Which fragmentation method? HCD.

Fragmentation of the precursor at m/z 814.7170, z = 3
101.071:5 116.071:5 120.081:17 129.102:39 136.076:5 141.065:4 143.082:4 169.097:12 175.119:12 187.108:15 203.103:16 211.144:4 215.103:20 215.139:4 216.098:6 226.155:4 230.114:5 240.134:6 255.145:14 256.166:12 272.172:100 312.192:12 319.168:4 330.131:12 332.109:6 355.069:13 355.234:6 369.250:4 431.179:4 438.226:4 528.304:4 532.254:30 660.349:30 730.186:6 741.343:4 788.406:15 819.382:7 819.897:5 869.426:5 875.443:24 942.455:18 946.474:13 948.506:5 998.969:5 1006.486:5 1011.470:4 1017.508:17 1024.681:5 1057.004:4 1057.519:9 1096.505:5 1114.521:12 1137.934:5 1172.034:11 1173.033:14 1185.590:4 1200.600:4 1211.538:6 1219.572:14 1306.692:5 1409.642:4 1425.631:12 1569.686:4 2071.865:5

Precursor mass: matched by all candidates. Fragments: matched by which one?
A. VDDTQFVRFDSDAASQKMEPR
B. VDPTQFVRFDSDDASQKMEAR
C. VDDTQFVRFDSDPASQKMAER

A

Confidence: 99%
Peaks accounted for: 175.119 (y1) | 272.172 (y2) | 532.254 (y4) | 660.349 (y5) | 788.406 (y6) | 875.443 (y7) | 438.226 (y7++) | 946.474 (y8) | 1017.508 (y9) | 1219.572 (y11) | 741.343 (y13++) | 819.382 (y14++) | 942.455 (y16++) | 1006.486 (y17++) | 1057.004 (y18++) | 1114.521 (y19++) | 1172.034 (y20++) | 215.103 (b2) | 330.131 (b3) | 431.179 (b4) | 1425.631 (b12) | 255.145 (y2-NH3) | 187.108 (a2) | 143.082 (int(AA)) | 216.098 (int(SQ)) | 230.114 (int(TQ)) | 332.109 (int(DDT)) | 101.071 (immonium Q) | 120.081 (immonium F)